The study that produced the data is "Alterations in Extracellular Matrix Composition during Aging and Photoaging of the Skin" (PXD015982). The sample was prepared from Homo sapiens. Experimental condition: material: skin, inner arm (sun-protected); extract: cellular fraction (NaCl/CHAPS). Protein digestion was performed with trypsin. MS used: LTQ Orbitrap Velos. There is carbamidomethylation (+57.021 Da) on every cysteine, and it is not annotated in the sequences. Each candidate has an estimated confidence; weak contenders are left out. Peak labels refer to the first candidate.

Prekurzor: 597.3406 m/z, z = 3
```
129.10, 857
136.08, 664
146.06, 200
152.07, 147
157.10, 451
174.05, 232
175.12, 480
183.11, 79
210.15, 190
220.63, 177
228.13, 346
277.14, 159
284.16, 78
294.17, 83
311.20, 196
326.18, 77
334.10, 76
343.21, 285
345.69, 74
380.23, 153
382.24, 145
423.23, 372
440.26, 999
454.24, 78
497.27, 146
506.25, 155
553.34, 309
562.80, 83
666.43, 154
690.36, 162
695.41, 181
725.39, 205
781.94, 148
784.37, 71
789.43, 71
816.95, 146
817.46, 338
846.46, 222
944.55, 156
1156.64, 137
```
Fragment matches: no ion series assigned
Top candidate: unassigned
Precursor neutral mass: 1789.000 Da